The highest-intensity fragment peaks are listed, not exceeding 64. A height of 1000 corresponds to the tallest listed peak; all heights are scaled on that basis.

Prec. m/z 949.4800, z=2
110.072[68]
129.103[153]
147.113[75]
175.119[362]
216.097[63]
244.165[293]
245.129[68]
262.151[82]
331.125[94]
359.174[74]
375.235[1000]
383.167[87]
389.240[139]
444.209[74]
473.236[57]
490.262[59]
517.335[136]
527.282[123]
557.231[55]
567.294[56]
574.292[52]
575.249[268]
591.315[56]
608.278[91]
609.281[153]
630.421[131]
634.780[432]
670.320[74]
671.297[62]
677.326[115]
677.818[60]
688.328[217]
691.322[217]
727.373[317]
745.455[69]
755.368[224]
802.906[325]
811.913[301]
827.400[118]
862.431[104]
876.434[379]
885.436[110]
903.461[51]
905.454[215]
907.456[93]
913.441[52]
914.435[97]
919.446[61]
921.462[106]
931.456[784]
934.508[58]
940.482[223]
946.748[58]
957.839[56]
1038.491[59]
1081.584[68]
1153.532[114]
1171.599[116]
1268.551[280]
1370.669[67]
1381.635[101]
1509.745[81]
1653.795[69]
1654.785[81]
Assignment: RGGEVLDSSHDDIKLEK (good, 90%)
Formula: C79H132N24O30
Mass error: -4.6 ppm
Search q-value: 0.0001
Protein match: ATP-dependent clpX-like chaperone, mitochondrial (CLPX, O76031)
Location: 270-286
Taxon: Homo sapiens
Stretches of unproven order: R1-D7, S8-H10
Fragment assignments:
| m/z | ion |
|---|---|
| 147.113 | y1 |
| 389.240 | y3 |
| 517.335 | y4 |
| 630.421 | y5 |
| 1171.599 | y10 |
| 727.373 | b7 |
| 1038.491 | b10 |
| 1153.532 | b11 |
| 1268.551 | b12 |
| 634.780 | b12^2+ |
| 1381.635 | b13 |
| 691.322 | b13^2+ |
| 1509.745 | b14 |
| 755.368 | b14^2+ |
| 811.913 | b15^2+ |
| 876.434 | b16^2+ |
| 129.103 | y1-H2O |
| 490.262 | y8-H2O^2+ |
| 862.431 | y16-H2O^2+ |
| 383.167 | b4-NH3 |
| 802.906 | b15-H2O^2+ |
| 940.482 | p-H2O^2+ |
| 110.072 | immonium H |

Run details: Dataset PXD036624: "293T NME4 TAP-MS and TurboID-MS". This sample is of Homo sapiens origin. Experimental condition: strain: HEK293T; material: cells; treatment: bait: NME4. Enzyme: trypsin. Instrument: Q Exactive HF; fragmentation: HCD.